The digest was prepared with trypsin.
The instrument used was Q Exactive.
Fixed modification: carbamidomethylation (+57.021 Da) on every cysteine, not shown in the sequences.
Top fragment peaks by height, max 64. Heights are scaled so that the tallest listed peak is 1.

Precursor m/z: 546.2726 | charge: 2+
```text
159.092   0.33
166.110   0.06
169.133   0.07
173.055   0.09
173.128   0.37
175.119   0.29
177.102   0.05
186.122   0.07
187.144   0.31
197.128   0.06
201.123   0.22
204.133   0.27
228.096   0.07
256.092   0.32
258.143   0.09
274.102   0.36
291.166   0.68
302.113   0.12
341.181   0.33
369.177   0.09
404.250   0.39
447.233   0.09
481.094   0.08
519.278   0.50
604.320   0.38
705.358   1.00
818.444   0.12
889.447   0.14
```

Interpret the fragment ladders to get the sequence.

The precursor has m/z 546.2726 and charge 2+, which gives a neutral mass of 1090.531 Da.

For the y series, read from the C-terminus and start from water plus a proton (19.018):
y2 204.133: +185.115 = maybe G + K; order not shown
y3 291.166: +87.033 = S
y4 404.250: +113.084 = L/I
y5 519.278: +115.028 = D
y6 705.358: +186.080 = W
y7 818.444: +113.086 = L/I
Subtracting the last y ion from MH+: 273.09 = maybe S + W; order not shown

b ladder, starting at 1.007 for a proton, read from the N-terminus:
b2 173.055: +172.048 = maybe D + G; order not shown
b3 274.102: +101.047 = T

Combined: [172.048 Da]TLWDLS[185.115 Da]. These steps give only the mass of each gap. Mass does not tell L from I, so L stands for either.

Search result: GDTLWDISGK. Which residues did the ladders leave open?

GD weighs 172.048, for the gap of 172.048.
GK weighs 185.116, for the gap of 185.115.
Its calculated mass is 1090.529 Da, and the precursor gives 1090.531.

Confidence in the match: very strong, 99%
Assigned peaks:
ion	m/z
immonium W	159.092
b2	173.055
int IS-CO	173.128
y2-H2O	186.122
int IS	201.123
y2	204.133
b3-H2O	256.092
int ISG	258.143
b3	274.102
y3	291.166
int WD	302.113
b4-H2O	369.177
y4	404.250
y5	519.278
y6	705.358
y7	818.444